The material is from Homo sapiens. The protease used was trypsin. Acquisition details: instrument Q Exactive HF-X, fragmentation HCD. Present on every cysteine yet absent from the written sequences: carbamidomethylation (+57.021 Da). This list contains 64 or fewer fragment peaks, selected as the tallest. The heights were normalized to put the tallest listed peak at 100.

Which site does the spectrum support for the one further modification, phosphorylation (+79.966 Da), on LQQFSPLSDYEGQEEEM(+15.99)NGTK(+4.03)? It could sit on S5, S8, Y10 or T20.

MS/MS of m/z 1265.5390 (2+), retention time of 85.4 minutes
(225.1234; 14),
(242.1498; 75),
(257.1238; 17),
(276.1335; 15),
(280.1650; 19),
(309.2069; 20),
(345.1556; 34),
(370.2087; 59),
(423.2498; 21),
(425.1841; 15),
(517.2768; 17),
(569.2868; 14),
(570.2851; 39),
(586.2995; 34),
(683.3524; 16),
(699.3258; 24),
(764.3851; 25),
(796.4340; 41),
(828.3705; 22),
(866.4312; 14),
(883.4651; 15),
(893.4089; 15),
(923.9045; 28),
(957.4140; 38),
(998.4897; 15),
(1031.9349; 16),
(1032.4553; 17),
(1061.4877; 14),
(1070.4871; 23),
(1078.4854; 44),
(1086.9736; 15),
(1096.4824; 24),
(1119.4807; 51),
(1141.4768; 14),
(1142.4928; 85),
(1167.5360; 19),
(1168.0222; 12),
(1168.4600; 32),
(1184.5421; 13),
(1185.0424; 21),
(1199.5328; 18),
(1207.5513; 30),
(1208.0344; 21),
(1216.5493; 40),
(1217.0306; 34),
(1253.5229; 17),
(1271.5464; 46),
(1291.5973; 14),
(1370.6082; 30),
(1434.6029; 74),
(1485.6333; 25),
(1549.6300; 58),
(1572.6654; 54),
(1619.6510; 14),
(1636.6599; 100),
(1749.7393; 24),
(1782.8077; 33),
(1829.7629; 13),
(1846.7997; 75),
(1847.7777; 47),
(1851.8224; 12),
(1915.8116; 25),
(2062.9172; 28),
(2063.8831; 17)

Position of the modification: S5. Written out: LQQFS(+79.97)PLSDYEGQEEEM(+15.99)NGTK(+4.03). Checked against y(16)^2 at 923.9045, y(14) at 1636.6599 and y(16) at 1846.7997: S5 fits, no fit for S8. For y(12) at 1434.6029, y(14) at 1636.6599 and y(16) at 1846.7997, S5 gives a match and placement on Y10 gives none. The ions y(10) at 1142.4928, y(14) at 1636.6599 and y(16) at 1846.7997 fit S5 and not T20.

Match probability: 99%
Identified fragments:
225.1234: b(2)-17
242.1498: b(2)
257.1238: QQ internal
276.1335: QF internal
309.2069: y(3)
370.2087: b(3)
423.2498: y(4)
517.2768: b(4)
570.2851: y(5)
586.2995: b(5)-98
683.3524: b(6)-98
699.3258: y(6)
796.4340: b(7)-98
828.3705: y(7)
883.4651: b(8)-98
893.4089: y(8)-64
923.9045: y(16)^2
957.4140: y(8)
998.4897: b(9)-98
1142.4928: y(10)
1216.5493: prec-98^2
1253.5229: y(11)-18
1271.5464: y(11)
1370.6082: y(12)-64
1434.6029: y(12)
1485.6333: y(13)-64
1549.6300: y(13)
1572.6654: y(14)-64
1636.6599: y(14)
1749.7393: y(15)
1782.8077: y(16)-64
1829.7629: y(16)-17
1846.7997: y(16)
1915.8116: y(17)-98